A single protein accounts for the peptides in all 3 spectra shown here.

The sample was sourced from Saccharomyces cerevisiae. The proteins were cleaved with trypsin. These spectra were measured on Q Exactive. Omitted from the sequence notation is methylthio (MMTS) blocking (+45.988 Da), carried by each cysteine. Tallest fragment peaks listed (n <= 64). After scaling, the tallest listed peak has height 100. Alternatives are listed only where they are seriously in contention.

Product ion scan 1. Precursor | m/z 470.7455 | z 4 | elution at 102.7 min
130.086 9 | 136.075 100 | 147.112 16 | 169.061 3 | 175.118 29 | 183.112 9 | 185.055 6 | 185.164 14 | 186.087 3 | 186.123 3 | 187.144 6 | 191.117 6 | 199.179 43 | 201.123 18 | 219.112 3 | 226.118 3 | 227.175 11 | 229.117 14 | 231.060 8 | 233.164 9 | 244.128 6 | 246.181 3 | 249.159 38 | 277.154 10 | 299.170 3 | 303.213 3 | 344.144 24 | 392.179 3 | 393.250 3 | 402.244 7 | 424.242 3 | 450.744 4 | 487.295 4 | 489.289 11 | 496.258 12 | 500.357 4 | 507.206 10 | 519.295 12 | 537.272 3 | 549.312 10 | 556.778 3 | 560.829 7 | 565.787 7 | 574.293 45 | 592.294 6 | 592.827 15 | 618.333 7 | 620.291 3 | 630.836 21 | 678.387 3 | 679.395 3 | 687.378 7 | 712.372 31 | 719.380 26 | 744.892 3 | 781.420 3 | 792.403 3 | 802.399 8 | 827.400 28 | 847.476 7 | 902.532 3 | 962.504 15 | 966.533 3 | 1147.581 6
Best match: YLDDLLGQDKTEWKR [99%]
Fragment matches:
mz,ion
136.08,Imm-Y
175.12,y1
186.09,int. GQ
199.18,int. LL-CO
201.12,int. LD-CO
227.18,int. LL
229.12,int. LD
231.06,int. DD
244.13,int. DK
249.16,a2
277.15,b2
299.17,int. LGQ
303.21,y2
344.14,int. LDD
392.18,b3
424.24,y6++
489.29,y3
507.21,b4
537.27,y8-NH3++
574.29,y9++
592.29,a5
618.33,y4
620.29,b5
630.84,y10++
687.38,y11++
719.38,y5
744.89,y12++
802.40,y13++
847.48,y6
962.50,y7
1147.58,y9

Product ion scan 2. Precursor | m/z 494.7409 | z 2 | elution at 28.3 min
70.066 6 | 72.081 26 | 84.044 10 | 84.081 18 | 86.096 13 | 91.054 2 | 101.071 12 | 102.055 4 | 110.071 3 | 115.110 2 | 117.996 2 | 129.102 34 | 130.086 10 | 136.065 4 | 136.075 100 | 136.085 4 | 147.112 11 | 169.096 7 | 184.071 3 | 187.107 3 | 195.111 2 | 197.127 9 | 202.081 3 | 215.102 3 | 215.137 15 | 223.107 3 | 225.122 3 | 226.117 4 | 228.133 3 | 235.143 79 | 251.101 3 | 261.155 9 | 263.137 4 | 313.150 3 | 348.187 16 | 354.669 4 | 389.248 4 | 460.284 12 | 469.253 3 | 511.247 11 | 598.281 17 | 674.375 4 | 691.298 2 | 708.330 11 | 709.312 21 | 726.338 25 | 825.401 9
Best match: YVQSYSNK [99%]
Fragment matches:
mz,ion
72.08,Imm-V
84.04,Imm-Q-NH3
84.08,Imm-K-NH3
101.07,Imm-Q
129.10,y1-H2O
130.09,y1-NH3
136.08,Imm-Y
147.11,y1
184.07,int. SN-H2O
202.08,int. SN
223.11,int. SY-CO
228.13,int. VQ
235.14,a2
251.10,int. SY
261.16,y2
263.14,b2
348.19,y3
354.67,y6-H2O++
511.25,y4
598.28,y5
708.33,y6-H2O
709.31,y6-NH3
726.34,y6
825.40,y7

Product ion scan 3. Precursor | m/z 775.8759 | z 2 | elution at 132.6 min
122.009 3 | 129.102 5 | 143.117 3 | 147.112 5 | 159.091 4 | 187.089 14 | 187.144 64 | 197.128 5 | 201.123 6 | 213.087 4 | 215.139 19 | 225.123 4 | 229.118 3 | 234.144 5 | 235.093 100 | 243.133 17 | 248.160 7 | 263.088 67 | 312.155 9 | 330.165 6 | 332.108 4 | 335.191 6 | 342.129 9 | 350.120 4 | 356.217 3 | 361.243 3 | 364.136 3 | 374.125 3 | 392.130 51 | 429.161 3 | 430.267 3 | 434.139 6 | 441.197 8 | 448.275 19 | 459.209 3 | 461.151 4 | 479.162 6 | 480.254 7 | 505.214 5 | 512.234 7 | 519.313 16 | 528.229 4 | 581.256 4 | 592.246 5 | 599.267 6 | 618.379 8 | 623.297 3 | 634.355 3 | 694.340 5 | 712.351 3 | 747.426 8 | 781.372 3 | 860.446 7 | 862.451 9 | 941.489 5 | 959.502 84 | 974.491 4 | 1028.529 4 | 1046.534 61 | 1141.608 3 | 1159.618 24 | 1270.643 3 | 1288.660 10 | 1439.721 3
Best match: CLELSPDEVASLTK [99%]
Fragment matches:
mz,ion
122.01,a1
129.10,y1-H2O
147.11,y1
187.14,int. LT-CO
197.13,int. LT-H2O
201.12,int. LS
213.09,int. PD
215.14,int. LT
225.12,int. LE-H2O
229.12,int. EV
235.09,a2
243.13,int. LE
248.16,y2
263.09,b2
312.16,int. ELS-H2O
330.17,int. ELS
342.13,int. PDE
356.22,int. LEL
361.24,y3
364.14,a3
392.13,b3
429.16,int. SPDE
430.27,y4-H2O
441.20,int. PDEV
448.28,y4
480.25,y9++
505.21,b4
512.23,int. PDEVA
519.31,y5
592.25,b5
599.27,int. PDEVAS
618.38,y6
747.43,y7
862.45,y8
941.49,y9-H2O
959.50,y9
1028.53,y10-H2O
1046.53,y10
1141.61,y11-H2O
1159.62,y11
1270.64,y12-H2O
1288.66,y12

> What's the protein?
Alpha-1,2-mannosyltransferase MNN2 (MNN2, P38069).

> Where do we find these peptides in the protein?
YVQSYSNK (47-54), CLELSPDEVASLTK (136-149), YLDDLLGQDKTEWKR (560-574).

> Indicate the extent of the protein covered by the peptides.
Together they cover 37 out of 597 residues (6%).